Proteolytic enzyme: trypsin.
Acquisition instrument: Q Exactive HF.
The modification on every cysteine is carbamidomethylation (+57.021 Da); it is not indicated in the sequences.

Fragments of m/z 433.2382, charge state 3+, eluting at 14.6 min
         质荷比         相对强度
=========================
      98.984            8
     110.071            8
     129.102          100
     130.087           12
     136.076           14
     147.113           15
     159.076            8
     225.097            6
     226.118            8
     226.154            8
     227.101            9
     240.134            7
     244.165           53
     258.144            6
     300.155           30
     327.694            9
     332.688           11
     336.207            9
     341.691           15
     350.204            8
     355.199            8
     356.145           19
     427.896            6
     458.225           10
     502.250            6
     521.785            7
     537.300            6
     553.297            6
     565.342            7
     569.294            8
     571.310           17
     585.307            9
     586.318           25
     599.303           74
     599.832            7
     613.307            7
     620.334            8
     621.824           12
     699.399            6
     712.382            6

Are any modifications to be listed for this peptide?
None.

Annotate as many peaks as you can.
147.113: y1 | 244.165: y2 | 502.250: y4 | 599.303: y5 | 300.155: y5 2+ | 712.382: y6 | 585.307: y10 2+ | 458.225: b4 | 586.318: b5 | 699.399: b6 | 350.204: b6 2+ | 129.102: y1-H2O | 130.087: y1-NH3 | 226.154: y2-H2O | 355.199: y3-H2O | 569.294: b5-NH3 | 341.691: b6-NH3 2+ | 227.101: int. PE | 240.134: int. EK-H2O | 258.144: int. EK | 356.145: int. PEE

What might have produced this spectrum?
KAEEKLPEEPK
Assignment confidence: 0.98